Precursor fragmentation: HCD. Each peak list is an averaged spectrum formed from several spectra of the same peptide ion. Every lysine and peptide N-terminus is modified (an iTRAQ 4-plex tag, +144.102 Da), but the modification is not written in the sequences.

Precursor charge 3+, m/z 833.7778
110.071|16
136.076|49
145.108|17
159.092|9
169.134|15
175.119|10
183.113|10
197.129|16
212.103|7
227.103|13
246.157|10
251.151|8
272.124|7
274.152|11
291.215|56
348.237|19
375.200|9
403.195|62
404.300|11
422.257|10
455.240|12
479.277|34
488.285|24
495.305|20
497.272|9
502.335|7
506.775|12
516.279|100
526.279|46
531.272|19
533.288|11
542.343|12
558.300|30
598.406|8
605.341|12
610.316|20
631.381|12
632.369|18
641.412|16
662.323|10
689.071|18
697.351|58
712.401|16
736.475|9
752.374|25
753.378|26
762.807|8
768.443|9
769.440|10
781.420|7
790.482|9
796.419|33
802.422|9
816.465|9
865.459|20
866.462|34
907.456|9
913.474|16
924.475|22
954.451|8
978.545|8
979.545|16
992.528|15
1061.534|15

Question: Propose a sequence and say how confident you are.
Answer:
  EEIPVSNVAELLHQVSMGMK, very strong, 99%

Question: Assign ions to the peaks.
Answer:
291.215 → y(1)
422.257 → y(2)
479.277 → y(3)
610.316 → y(4)
697.351 → y(5)
796.419 → y(6)
924.475 → y(7)
1061.534 → y(8)
531.272 → y(8)^2
992.528 → y(17)^2
274.152 → b(1)
403.195 → b(2)
516.279 → b(3)
712.401 → b(5)
913.474 → b(7)
907.456 → y(7)-NH3
781.420 → b(6)-H2O
246.157 → a(1)
375.200 → a(2)
488.285 → a(3)
169.134 → PV-CO internal
197.129 → PV internal
251.151 → LH internal
497.272 → PVSNV internal
110.071 → imm H
145.108 → intact tag

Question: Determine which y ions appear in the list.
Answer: y1, y2, y3, y4, y5, y6, y7, y8 and y17.